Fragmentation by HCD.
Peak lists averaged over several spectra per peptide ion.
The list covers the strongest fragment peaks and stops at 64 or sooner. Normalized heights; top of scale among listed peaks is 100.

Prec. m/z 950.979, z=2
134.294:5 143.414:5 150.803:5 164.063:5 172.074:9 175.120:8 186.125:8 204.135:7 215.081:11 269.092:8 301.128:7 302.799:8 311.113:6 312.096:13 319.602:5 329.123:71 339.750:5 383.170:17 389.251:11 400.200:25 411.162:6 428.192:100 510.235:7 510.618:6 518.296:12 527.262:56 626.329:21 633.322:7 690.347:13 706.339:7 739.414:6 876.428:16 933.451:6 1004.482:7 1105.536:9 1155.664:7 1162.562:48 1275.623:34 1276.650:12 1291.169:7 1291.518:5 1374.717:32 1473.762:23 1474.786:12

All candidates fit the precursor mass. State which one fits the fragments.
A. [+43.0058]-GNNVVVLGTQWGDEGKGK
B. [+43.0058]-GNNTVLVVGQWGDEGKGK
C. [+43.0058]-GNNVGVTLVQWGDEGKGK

Candidate A. Count of matched b and y ions: 18 for A, 9 for B and 11 for C.

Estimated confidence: 99%
Fragment annotation: y2 (204.135); y4 (389.251); y5 (518.296); y6 (633.322); y7 (690.347); y8 (876.428); y9 (1004.482); y10 (1105.536); y11 (1162.562); y12 (1275.623); y13 (1374.717); y14 (1473.762); b2 (215.081); b3 (329.123); b4 (428.192); b5 (527.262); b6 (626.329); b7 (739.414); y2-H2O (186.125); b3-H2O (311.113); b3-NH3 (312.096); b4-NH3 (411.162); b5-NH3 (510.235); a3 (301.128); a4 (400.200); y14 13C (1474.786)